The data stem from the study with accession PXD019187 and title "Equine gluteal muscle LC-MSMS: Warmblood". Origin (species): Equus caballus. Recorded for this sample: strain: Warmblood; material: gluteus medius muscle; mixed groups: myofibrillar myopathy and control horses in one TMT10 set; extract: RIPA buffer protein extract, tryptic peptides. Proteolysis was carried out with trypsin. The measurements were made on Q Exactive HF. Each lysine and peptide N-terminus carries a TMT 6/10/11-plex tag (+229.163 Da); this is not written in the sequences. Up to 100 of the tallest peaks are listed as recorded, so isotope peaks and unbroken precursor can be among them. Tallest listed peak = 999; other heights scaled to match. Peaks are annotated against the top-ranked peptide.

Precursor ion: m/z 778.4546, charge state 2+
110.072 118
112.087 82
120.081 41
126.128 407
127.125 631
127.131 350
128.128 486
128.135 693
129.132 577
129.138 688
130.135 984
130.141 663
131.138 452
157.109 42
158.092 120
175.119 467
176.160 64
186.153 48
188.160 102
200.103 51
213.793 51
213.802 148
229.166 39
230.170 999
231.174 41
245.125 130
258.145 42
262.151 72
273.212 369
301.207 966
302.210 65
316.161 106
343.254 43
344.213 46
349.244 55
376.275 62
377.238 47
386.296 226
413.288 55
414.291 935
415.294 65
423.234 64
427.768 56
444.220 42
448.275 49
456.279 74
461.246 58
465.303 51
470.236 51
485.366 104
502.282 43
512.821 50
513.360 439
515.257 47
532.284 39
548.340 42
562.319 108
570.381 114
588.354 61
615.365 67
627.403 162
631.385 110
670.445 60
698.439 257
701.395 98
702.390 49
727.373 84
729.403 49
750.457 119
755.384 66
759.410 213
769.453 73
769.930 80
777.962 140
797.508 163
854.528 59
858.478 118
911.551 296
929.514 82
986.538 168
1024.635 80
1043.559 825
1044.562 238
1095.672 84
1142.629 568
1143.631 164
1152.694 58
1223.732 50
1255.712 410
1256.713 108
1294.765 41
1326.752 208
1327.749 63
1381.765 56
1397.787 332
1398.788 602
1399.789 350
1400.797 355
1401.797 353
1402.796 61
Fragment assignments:
112.087	Imm-R-NH3
126.128	tag reporter
127.125	tag reporter
127.131	tag reporter
128.128	tag reporter
128.135	tag reporter
129.132	tag reporter
129.138	tag reporter
130.135	tag reporter
130.141	tag reporter
131.138	tag reporter
157.109	y1-H2O
158.092	y1-NH3
175.119	y1
200.103	AGA internal
230.170	whole tag
231.174	whole tag isotope
245.125	y2-NH3
262.151	y2
273.212	a1
301.207	b1
302.210	b1 isotope
316.161	y3-NH3
386.296	a2
414.291	b2
415.294	b2 isotope
444.220	y5-NH3
461.246	y5
485.366	a3
513.360	b3
515.257	y6-NH3
532.284	y6
570.381	b4
627.403	b5
670.445	a6
698.439	b6
759.410	y9
769.453	precursor-H2O 2+
797.508	b7
854.528	b8
858.478	y10
911.551	b9
929.514	y11
986.538	y12
1024.635	b10
1043.559	y13
1044.562	y13 isotope
1095.672	b11
1142.629	y14
1143.631	y14 isotope
1152.694	b12
1223.732	b13
1255.712	y15
1256.713	y15 isotope
1294.765	b14
Candidate peptides: {"ALVGGAVGGLAGAASR": 0.99}
PTMs: only the fixed ones | Calculated monoisotopic mass: 1554.9045 Da | Explained intensity: 76% | Bond coverage: 15 of 15 | Protein: Vacuolar protein sorting 13 homolog A (VPS13A, A0A5F5PGZ6) | Residues: 2881-2896 | Precursor neutral mass: 1554.895 Da | Stretches of unproven order: none